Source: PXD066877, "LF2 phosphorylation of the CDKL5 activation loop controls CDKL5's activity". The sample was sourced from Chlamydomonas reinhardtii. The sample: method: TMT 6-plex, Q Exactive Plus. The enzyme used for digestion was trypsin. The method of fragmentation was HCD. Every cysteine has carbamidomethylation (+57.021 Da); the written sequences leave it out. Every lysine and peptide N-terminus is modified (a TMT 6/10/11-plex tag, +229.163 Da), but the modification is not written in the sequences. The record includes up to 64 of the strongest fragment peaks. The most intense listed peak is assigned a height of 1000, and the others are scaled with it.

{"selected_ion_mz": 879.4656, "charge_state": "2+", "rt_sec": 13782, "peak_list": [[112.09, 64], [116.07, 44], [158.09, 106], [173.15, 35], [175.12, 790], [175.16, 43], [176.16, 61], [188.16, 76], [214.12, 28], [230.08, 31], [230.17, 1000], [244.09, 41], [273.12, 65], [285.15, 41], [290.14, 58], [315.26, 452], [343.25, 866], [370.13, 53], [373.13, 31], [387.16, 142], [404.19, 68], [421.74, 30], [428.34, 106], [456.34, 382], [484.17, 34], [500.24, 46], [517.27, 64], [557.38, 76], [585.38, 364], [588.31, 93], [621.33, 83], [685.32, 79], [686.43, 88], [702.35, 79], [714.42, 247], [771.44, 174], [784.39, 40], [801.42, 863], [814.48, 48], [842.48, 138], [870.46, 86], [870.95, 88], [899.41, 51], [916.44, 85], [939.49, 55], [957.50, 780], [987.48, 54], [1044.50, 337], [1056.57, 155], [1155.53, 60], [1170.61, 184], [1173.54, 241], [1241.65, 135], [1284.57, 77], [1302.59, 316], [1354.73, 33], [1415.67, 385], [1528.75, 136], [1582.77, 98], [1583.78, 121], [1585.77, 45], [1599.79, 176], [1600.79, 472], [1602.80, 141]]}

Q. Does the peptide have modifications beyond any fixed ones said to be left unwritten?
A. No, none.

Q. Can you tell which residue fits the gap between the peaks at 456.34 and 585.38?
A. The interval measures 129.04 and matches glutamate (E), residue mass 129.04.

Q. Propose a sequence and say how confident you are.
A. LIEEGADVNALNDR [99%]

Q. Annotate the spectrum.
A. y1 (175.12), y2 (290.14), y3 (404.19), y4 (517.27), y5 (588.31), y6 (702.35), y7 (801.42), y8 (916.44), y9 (987.48), y10 (1044.50), y11 (1173.54), y12 (1302.59), y13 (1415.67), b1 (343.25), b2 (456.34), b3 (585.38), b4 (714.42), b5 (771.44), b6 (842.48), b7 (957.50), b8 (1056.57), b9 (1170.61), b10 (1241.65), b11 (1354.73), y1-NH3 (158.09), y2-NH3 (273.12), y3-NH3 (387.16), y4-NH3 (500.24), y6-NH3 (685.32), y7-NH3 (784.39), y8-NH3 (899.41), y11-H2O (1155.53), y12-H2O (1284.57), b7-H2O (939.49), a1 (315.26), a2 (428.34), a3 (557.38), a4 (686.43), a6 (814.48), prec-H2O++ (870.46), prec-NH3++ (870.95), VN internal (214.12), ND internal (230.08), GAD internal (244.09), VNA internal (285.15), EGAD internal (373.13), immonium R-NH3 (112.09), cleaved tag (230.17)

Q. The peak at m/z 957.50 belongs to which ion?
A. m/z 957.50 is b7: the first 7 residues (LIEEGAD), charge 1+.

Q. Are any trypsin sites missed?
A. None.